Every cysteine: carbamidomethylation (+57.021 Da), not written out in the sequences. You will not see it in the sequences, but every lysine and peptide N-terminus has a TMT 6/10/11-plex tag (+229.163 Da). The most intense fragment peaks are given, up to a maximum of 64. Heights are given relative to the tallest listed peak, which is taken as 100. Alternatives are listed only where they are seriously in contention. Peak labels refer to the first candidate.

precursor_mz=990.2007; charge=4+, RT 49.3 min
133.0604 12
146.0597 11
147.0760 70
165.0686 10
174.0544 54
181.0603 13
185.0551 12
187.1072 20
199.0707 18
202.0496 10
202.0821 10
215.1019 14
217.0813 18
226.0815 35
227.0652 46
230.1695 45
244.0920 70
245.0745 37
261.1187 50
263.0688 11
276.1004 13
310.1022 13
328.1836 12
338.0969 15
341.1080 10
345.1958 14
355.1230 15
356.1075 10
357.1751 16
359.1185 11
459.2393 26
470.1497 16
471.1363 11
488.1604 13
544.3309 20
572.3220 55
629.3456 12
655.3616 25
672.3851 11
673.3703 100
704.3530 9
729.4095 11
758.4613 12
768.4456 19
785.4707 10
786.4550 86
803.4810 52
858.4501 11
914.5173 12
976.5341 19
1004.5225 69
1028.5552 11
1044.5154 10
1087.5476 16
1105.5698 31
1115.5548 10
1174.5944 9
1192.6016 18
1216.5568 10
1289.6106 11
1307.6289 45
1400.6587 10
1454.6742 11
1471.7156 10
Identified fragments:
147.0760  y1
261.1187  y2
345.1958  b1
459.2393  b2
572.3220  b3
673.3703  b4
786.4550  b5
1004.5225  b6
1105.5698  b7
1192.6016  b8
1307.6289  b9
1454.6742  b10
244.0920  y2-NH3
488.1604  y4-NH3
655.3616  b4-H2O
768.4456  b5-H2O
1174.5944  b8-H2O
1289.6106  b9-H2O
544.3309  a3
758.4613  a5
976.5341  a6
187.1072  DV-CO internal
215.1019  DV internal
217.0813  ED-CO internal
227.0652  ED-H2O internal
245.0745  ED internal
263.0688  DM[Oxidation] internal
276.1004  M[Oxidation]Q internal
341.1080  DEN-H2O internal
357.1751  LQD internal
359.1185  DEN internal
672.3851  NKEA internal
729.4095  EQNK internal
230.1695  whole tag
ID: DNLTLW[Dioxidation]TSDM[Oxidation]QGDGEEQNKEALQDVEDENQ
Assignment confidence: 40%
Close rivals: none

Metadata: The sample was sourced from Homo sapiens. The sample: strain: SaOS-2; material: osteosarcoma cells; tmt mix: MST4 overexpression and empty vector control, three replicates each. Proteins were proteolysed with trypsin. Measured on Orbitrap Fusion (HCD).